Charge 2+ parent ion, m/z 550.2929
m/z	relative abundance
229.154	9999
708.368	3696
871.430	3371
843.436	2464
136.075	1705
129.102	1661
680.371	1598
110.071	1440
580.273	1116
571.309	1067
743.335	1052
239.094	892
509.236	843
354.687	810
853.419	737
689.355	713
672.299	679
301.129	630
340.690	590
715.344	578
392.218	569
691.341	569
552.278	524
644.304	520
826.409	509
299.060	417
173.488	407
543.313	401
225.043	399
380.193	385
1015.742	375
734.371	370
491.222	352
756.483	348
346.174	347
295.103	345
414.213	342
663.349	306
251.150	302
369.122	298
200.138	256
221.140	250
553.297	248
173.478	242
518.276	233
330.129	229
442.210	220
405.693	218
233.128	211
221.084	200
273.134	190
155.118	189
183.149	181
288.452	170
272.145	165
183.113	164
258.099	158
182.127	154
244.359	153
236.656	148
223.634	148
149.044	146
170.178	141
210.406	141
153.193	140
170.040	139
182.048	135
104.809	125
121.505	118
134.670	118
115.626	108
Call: KAEELHYPL (highly likely)
Mods: none; Formula: C51H78N12O15; Monoisotopic mass: 1098.5710 Da; Matched intensity: 66%; Bonds covered: 4 of 8; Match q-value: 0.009; Protein's organism: Homo sapiens; Stretches of unproven order: K1-A2, E3-L5, P8-L9
Peak labels:
229.15 → y2+
708.37 → b6+
871.43 → b7+
843.44 → a7+
136.08 → imm. Y
680.37 → a6+
110.07 → imm. H
571.31 → b5+
509.24 → int. EELH
354.69 → b6++
853.42 → b7-H2O+
301.13 → int. HY
392.22 → y3+
691.34 → b6-NH3+
543.31 → a5+
380.19 → int. ELH
346.17 → b6-NH3++
414.21 → int. LHY
251.15 → int. LH
200.14 → b2+
553.30 → b5-H2O+
330.13 → int. AEE
273.13 → int. HY-CO
183.11 → b2-NH3+
182.13 → b2-H2O+

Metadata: The sample was taken from Homo sapiens. The sample: run type: fraction series; strain: SK-N-MC expressing HLA-A*02:01; material: cells; health: Ewing sarcoma; treatment: untreated; extract: HLA class I peptides (bb7.2 immunoprecipitation); fraction: 8. No digest: the peptides were measured without adding a protease. The mass spectrometer used for acquisition was Orbitrap Fusion.